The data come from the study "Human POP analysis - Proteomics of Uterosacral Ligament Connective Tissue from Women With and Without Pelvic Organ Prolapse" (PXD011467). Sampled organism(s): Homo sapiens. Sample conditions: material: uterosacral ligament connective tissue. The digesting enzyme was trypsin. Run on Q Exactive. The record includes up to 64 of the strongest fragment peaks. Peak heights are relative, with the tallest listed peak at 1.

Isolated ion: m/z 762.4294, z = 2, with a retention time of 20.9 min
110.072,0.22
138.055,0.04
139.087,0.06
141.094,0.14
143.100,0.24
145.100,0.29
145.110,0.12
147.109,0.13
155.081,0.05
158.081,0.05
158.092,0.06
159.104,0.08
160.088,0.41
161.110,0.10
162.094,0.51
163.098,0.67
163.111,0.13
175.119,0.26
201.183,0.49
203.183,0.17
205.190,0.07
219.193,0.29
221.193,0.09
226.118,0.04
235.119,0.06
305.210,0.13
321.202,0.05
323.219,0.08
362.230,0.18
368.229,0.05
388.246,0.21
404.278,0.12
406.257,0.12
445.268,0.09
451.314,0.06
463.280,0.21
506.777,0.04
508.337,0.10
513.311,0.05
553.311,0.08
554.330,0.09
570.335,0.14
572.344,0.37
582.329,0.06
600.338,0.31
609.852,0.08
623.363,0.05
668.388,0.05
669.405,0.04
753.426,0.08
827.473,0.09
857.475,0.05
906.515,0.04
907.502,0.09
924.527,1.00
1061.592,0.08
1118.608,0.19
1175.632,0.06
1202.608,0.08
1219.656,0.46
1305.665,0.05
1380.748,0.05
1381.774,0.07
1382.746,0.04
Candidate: (+304.21)-TGHPGTVGPAGIR, probability 99%
Monoisotopic mass: 1522.8523 Da | Error: -5.3 ppm | Cleavages seen: 8 of 12 | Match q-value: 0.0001 | Protein: Collagen alpha-2(I) chain (COL1A2, P08123) | Measured neutral mass: 1522.844 Da | Order not fixed by the main ion series: G5-T6, P9-I12
Peaks accounted for:
mz,ion
110.072,Imm-H
158.092,y1-NH3
175.119,y1
226.118,internal GPA
406.257,b1
445.268,b2-H2O
463.280,b2
513.311,y5
553.311,y6-NH3
570.335,y6
572.344,a3
582.329,b3-H2O
600.338,b3
669.405,y7
753.426,precursor-H2O++
827.473,y9
906.515,y10-H2O
907.502,y10-NH3
924.527,y10
1061.592,y11
1118.608,y12